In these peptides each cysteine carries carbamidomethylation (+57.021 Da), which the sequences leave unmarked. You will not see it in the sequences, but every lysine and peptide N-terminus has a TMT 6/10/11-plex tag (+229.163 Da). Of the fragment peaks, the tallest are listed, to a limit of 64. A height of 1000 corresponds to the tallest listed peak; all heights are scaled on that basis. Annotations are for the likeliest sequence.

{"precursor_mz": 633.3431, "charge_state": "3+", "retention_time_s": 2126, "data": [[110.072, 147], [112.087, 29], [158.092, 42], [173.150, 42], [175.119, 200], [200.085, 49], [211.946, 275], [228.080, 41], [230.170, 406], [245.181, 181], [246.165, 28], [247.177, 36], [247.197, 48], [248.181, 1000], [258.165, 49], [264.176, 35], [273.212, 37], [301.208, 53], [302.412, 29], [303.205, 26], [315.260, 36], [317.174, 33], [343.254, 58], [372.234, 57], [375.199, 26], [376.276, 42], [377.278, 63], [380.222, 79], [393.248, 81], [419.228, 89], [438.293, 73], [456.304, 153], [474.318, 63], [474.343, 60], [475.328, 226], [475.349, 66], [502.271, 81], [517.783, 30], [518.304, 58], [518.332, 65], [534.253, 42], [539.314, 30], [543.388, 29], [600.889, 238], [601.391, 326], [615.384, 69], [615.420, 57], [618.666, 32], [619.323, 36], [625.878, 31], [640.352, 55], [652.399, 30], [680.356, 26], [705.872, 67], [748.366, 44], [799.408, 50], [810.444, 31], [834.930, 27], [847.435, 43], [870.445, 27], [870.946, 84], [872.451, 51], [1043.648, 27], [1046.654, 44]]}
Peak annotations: imm H (110.07) | imm R-NH3 (112.09) | y1-NH3+ (158.09) | y1+ (175.12) | intact tag (230.17) | a1+ (273.21) | b1+ (301.21) | y3+ (375.20) | y8++ (502.27) | b7-NH3++ (517.78) | b3+ (539.31) | y5+ (619.32) | b9++ (640.35) | b4+ (652.40) | y11++ (680.36) | b10++ (705.87) | y6+ (748.37) | y13++ (799.41) | y7+ (847.44)
Putative peptide: AHTLQDRVEMIAER
Confidence in the match: secure
Also possible: n/a
PTMs: only the fixed ones; Explained intensity: 25%; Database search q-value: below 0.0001

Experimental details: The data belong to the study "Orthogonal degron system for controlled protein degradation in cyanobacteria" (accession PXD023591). The material is from Synechococcus elongatus PCC 7942 = FACHB-805. The study installs and optimizes an orthogonal degron system for inducible, controlled protein degradation in the cyanobacterium Synechococcus elongatus PCC 7942. Proteome-wide effects were assessed by TMT-labelled quantitative proteomics comparing uninduced cultures with cultures induced for 2 h and 4 h, three replicates each, all multiplexed in one run. Sample details: strain: PCC 7942; method: TMT labelling, nanoLC-MS/MS Q Exactive HF-X, HCD DDA; mixed conditions: uninduced, 2 h induced, 4 h induced degron system (3 replicates each). Cleavage enzyme: trypsin.